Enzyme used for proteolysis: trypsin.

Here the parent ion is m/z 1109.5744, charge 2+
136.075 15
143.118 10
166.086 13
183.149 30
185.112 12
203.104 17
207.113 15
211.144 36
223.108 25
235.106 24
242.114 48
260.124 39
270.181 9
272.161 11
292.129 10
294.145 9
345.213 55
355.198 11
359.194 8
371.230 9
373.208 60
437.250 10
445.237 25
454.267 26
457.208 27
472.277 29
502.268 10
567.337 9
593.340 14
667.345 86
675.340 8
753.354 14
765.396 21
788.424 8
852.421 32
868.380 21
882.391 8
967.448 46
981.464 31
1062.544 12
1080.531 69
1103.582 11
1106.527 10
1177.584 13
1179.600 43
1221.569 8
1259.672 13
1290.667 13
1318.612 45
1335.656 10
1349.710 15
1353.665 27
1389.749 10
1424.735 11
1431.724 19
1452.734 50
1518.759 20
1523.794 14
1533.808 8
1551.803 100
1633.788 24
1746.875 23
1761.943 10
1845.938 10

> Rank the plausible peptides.
TTGIVLDSGDGVTHVVPIYAGF - secure

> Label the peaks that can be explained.
1551.803 -> b16, 667.345 -> y6, 373.208 -> b4, 345.213 -> a4, 1452.734 -> b15, 242.114 -> b3-H2O, 260.124 -> b3, 211.144 -> int. PI, 183.149 -> int. PI-CO, 472.277 -> b5, 1353.665 -> b14, 457.208 -> y4, 454.267 -> b5-H2O, 223.108 -> y2, 235.106 -> int. YA, 1633.788 -> y16, 1746.875 -> y17, 1518.759 -> y15, 1431.724 -> y14, 203.104 -> b2, 207.113 -> int. YA-CO, 136.075 -> imm(Y), 1259.672 -> y12, 166.086 -> y1, 355.198 -> b4-H2O, 272.161 -> int. TGI, 1424.735 -> a15, 1103.582 -> y10, 292.129 -> int. YAG, 437.250 -> int. VTHV, 502.268 -> int. PIYAG, 1761.943 -> b18, 1845.938 -> y18, 1335.656 -> b14-H2O, 371.230 -> int. TGIV, 294.145 -> y3, 270.181 -> int. GIV

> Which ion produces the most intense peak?
That peak, m/z 1551.803, is b16: the first 16 residues (TTGIVLDSGDGVTHVV), charge 1+.